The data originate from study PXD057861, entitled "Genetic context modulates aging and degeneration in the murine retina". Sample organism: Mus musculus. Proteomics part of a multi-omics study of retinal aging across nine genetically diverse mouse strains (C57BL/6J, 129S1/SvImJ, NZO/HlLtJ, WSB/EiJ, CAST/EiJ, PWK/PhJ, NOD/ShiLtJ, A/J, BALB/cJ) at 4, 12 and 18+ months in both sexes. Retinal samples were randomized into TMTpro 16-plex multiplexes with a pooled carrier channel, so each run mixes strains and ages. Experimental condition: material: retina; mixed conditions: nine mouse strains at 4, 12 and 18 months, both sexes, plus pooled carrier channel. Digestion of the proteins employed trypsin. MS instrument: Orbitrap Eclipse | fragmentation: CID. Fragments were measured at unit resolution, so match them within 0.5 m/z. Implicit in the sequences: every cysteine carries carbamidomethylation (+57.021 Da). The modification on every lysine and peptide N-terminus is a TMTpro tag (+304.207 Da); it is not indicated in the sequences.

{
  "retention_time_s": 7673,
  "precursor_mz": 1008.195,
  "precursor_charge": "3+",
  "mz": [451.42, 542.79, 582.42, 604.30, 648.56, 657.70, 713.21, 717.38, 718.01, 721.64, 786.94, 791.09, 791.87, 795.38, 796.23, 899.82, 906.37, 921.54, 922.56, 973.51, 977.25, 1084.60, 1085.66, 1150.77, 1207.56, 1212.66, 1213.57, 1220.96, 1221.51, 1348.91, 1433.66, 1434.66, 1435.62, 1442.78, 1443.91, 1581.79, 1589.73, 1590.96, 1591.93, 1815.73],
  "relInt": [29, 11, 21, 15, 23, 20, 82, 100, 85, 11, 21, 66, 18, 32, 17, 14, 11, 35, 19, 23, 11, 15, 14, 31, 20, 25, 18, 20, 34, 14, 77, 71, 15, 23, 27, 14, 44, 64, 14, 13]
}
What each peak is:
| m/z | ion |
|---|---|
| 451.42 | y(1) |
| 582.42 | y(2) |
| 1150.77 | y(7) |
| 1207.56 | y(8) |
| 604.30 | y(8)(2+) |
| 1433.66 | y(10) |
| 717.38 | y(10)(2+) |
| 791.09 | y(11)(2+) |
| 906.37 | y(13)(2+) |
| 921.54 | b(6) |
| 1084.60 | b(7) |
| 542.79 | b(7)(2+) |
| 1212.66 | b(8) |
| 1442.78 | b(10) |
| 721.64 | b(10)(2+) |
| 1589.73 | b(11) |
| 795.38 | b(11)(2+) |
| 1815.73 | b(13) |
| 1221.51 | b(19)(2+) |
| 713.21 | b(10)-H2O(2+) |
| 922.56 | b(6)+i |
| 1213.57 | b(8)+i |
| 1434.66 | y(10)+i |
Possible sequences:
1) DFLLGAYQTEFPEGPTEQLMK (90%)
PTMs: only the fixed ones
Formula: C126[13C]14H214N26[15N]4O41S
Theoretical neutral mass: 3021.5655 Da
Share of listed intensity explained: 66%
Cleavages seen: 9 of 20
Source protein: Bifunctional epoxide hydrolase 2 (Ephx2, P34914)
Residues: 35-55